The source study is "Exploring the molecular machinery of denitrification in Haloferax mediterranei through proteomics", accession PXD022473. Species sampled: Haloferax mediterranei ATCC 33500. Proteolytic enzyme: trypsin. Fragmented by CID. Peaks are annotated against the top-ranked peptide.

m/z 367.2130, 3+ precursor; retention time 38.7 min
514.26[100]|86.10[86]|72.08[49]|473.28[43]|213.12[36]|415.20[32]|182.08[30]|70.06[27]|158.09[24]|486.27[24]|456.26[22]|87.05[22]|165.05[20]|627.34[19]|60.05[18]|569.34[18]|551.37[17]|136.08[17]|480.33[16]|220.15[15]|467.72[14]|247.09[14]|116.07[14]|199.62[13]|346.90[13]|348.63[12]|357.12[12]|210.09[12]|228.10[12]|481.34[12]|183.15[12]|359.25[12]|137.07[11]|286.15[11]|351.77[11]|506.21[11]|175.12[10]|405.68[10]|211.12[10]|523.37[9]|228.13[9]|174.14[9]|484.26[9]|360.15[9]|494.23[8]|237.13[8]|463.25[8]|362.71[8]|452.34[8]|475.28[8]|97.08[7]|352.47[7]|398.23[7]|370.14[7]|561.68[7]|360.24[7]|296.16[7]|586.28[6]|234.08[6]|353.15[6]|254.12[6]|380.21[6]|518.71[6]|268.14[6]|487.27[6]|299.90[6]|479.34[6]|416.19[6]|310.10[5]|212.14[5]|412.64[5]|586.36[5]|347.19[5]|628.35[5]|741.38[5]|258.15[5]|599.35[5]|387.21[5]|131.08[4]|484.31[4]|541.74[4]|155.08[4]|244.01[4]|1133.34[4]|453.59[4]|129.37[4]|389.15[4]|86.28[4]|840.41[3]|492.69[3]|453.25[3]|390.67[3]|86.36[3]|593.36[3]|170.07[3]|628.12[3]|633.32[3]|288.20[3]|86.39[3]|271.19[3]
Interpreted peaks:
mz,ion
514.26,b4+
86.10,Imm-L/I
72.08,Imm-V
473.28,y4+
415.20,b3+
158.09,y1-NH3+
456.26,y4-NH3+
87.05,Imm-N
627.34,b5+
569.34,y5-NH3+
359.25,y3+
286.15,b2+
175.12,y1+
463.25,b8++
268.14,b2-H2O+
586.36,y5+
741.38,b6+
258.15,a2+
599.35,a5+
288.20,y2+
Shortlist:
  REEVLNALR (99%)
Mods: none | Chemical formula: C46H82N16O15 | Explained intensity: 41% | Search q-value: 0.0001 | Protein match: CBS domain-containing protein (HFX_0995, I3R3A3) | Protein positions: 217-225 | Neutral mass: 1098.617 Da | Order not shown by the fragments: R1-E2